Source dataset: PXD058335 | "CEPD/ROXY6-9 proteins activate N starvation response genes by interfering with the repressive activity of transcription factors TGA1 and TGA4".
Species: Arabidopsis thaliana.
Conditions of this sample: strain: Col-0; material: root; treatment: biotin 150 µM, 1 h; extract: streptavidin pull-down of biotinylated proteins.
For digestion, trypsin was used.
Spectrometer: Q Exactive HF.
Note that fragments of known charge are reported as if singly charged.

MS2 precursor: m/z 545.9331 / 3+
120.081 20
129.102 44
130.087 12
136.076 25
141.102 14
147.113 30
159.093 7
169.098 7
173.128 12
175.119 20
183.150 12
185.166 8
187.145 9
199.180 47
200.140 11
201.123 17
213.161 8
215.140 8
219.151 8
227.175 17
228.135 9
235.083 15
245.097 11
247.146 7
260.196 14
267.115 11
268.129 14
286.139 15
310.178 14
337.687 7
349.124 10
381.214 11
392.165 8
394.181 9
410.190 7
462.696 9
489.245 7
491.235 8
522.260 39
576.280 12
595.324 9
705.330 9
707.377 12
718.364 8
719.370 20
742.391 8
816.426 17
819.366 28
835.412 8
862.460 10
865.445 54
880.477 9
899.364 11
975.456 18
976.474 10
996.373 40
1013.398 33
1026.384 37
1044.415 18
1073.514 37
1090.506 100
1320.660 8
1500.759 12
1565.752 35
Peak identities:
y1	147.11
y2	310.18
y4	576.28
y5	705.33
y6	819.37
y6^2	410.19
y8	975.46
y11	1320.66
y13^3	522.26
b2	169.10
b7	718.36
y1-18	129.10
y1-17	130.09
y13-64	1500.76
a2	141.10
immonium F	120.08
immonium Y	136.08
Peptide call: APM[Oxidation]FVVGVNEHEYK 99%
Mods: oxidation on M3 | Formula: C74H110N18O22S | Intensity explained: 27% | Cleavages seen: 10 of 13 | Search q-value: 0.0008 | Measured neutral mass: 1634.777 Da | Cleavage: one end was not made by the enzyme